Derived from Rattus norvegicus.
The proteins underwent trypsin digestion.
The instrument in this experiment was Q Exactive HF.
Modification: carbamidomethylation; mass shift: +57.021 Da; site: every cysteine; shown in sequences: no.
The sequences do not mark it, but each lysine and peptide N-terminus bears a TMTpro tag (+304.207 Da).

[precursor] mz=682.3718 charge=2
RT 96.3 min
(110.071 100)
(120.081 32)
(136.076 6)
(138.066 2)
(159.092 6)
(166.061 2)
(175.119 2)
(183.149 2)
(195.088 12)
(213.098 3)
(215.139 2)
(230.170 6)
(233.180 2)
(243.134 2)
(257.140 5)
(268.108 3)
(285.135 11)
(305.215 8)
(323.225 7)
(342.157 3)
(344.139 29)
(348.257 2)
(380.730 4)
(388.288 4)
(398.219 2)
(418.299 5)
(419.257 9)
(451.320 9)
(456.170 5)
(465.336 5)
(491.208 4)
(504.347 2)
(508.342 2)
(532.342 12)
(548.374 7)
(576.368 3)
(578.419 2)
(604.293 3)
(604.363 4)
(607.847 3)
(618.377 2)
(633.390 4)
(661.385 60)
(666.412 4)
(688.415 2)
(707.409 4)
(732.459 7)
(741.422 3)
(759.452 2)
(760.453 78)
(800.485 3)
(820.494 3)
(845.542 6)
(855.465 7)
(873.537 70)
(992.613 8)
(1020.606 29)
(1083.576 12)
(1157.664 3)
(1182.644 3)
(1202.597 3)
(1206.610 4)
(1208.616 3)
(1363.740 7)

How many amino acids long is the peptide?
The peptide has 9 residues.

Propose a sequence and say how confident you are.
* NLEVLFHGM (0.99)

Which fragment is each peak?
  110.071 imm H
  120.081 imm F
  195.088 int. HG
  215.139 int. LE-28
  243.134 int. LE
  257.140 int. FH-28
  285.135 int. FH
  305.215 intact tag
  342.157 int. FHG
  344.139 y3
  398.219 int. LFH
  419.257 b1
  491.208 y4
  504.347 a2
  532.342 b2
  604.293 y5
  607.847 b8(2+)
  633.390 a3
  661.385 b3
  732.459 a4
  760.453 b4
  845.542 a5
  873.537 b5
  992.613 a6
  1020.606 b6
  1157.664 b7
  1363.740 prec

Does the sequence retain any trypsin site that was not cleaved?
None present.

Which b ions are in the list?
b1, b2, b3, b4, b5, b6, b7 and b8.